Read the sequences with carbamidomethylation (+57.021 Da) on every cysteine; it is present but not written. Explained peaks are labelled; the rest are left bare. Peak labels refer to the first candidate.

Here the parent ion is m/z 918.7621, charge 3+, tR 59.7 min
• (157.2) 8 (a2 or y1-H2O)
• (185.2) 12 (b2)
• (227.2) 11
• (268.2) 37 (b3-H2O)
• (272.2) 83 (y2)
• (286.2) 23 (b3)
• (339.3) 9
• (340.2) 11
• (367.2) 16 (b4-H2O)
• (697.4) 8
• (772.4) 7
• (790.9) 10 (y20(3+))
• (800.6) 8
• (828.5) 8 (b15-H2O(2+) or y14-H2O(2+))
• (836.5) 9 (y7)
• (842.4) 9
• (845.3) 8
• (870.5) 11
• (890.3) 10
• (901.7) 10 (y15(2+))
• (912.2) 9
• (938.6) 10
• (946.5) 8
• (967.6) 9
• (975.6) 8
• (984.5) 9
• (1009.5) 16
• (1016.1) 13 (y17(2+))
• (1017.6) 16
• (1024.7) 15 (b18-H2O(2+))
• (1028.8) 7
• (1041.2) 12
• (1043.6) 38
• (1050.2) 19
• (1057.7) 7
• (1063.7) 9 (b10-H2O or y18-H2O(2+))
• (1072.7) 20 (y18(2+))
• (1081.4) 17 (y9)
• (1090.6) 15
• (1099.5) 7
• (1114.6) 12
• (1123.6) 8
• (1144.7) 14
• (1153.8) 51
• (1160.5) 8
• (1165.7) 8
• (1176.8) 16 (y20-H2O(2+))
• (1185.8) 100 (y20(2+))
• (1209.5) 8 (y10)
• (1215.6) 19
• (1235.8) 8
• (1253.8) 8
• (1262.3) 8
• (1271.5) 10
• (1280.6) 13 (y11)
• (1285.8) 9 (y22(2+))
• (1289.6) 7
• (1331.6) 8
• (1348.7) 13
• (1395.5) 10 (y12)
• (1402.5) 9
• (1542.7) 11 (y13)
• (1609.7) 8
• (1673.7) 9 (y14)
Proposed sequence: ALTVPELTQQMFDAKNMM(+15.99)AACDPR (very likely); alternatively ALTVPELTQQMFDAKNM(+15.99)MAACDPR (long shot)
The doubt is over which residue is modified.
Elemental formula: C115H188N32O38S4 | Mass error: -0.0 ppm | Explained intensity: 49% | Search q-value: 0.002 | Neutral mass: 2753.264 Da | Order not fixed by the main ion series: A1-L2, P5-E6, T8-Q9, N16-M17, M18-D22, P23-R24

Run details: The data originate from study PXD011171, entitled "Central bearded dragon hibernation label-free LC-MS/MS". Species: Pogona vitticeps. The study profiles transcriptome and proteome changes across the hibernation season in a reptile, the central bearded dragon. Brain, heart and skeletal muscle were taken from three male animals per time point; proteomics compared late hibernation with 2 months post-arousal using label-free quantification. Cleaved with trypsin. Data acquired on Orbitrap Fusion Lumos. Fragment masses are of low resolution, good to about 0.5 m/z.